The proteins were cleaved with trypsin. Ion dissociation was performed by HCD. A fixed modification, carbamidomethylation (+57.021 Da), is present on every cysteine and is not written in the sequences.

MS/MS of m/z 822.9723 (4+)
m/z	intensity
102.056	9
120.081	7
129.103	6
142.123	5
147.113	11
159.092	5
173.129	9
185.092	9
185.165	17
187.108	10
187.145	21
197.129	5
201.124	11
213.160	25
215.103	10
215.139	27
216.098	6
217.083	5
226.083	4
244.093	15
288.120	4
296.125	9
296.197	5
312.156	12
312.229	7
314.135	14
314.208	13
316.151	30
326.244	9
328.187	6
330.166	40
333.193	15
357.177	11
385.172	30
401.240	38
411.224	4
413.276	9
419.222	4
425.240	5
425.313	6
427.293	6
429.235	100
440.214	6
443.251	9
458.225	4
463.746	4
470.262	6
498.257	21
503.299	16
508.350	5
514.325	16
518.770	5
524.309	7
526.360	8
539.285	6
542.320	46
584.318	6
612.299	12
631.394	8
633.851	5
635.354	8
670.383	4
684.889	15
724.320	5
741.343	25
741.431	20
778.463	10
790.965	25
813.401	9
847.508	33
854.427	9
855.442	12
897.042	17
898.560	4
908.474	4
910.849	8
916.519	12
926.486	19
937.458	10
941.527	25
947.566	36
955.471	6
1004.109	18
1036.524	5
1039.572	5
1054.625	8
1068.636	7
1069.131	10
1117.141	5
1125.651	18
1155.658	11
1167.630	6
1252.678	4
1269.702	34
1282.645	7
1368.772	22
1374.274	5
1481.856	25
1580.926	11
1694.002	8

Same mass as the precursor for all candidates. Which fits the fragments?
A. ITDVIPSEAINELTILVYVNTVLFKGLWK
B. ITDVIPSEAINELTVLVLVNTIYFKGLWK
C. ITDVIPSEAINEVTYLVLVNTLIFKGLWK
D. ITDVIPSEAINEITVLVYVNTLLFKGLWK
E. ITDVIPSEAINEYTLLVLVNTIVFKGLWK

B, i.e. ITDVIPSEAINELTVLVLVNTIYFKGLWK. Count of matched b and y ions: 20 for A, 32 for B, 18 for C, 26 for D and 18 for E.

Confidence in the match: 0.99
Peak assignments: 429.235: b4; 542.320: b5; 330.166: b3; 401.240: a4; 947.566: y16(2+); 1269.702: y10; 847.508: y14(2+); 385.172: internal-PSEA; 316.151: internal-TDV; 215.139: b2; 941.527: y7; 790.965: y13(2+); 213.160: internal-VI; 1481.856: y12; 1368.772: y11; 187.145: a2; 498.257: internal-PSEAI; 741.431: y12(2+); 926.486: b9; 1125.651: y19(2+); 1004.109: y17(2+); 897.042: y15(2+); 185.165: internal-VI-CO; 514.325: a5; 503.299: y4; 684.889: y11(2+); 333.193: y2; 244.093: internal-NE; 314.135: internal-PSE; 314.208: internal-LTV; 916.519: y24(3+); 855.442: b8; 312.156: b3-H2O; 612.299: internal-PSEAIN; 147.113: y1; 1580.926: y13; 357.177: internal-INE; 1155.658: y9; 201.124: internal-TV; 778.463: y6; 187.108: internal-DV-CO; 1069.131: y18(2+)+i; 215.103: internal-DV; 443.251: internal-ELTV; 413.276: internal-TVLV; 296.125: internal-PSE-H2O; 173.129: internal-TV-CO; 185.092: internal-PS; 326.244: internal-LVL; 102.056: imm. E; 635.354: y10(2+); 631.394: y5; 1694.002: y14; 120.081: imm. F; 524.309: b5-H2O; 1068.636: y18(2+); 312.229: internal-VLV; 1282.645: b12; 328.187: internal-DVI; 129.103: y1-H2O; 470.262: internal-INEL; 216.098: internal-NT; 427.293: internal-LTVL; 425.313: internal-VLVL; 296.197: internal-LTV-H2O; 159.092: imm. W; 197.129: b2-H2O; 425.240: internal-DVIP; 1117.141: y19-NH3(2+); 1374.274: y24(2+); 217.083: internal-TD; 1039.572: b10; 411.224: b4-H2O; 458.225: internal-NELT; 226.083: internal-NE-H2O; 1252.678: y10-NH3; 288.120: internal-SEA; 908.474: b9-H2O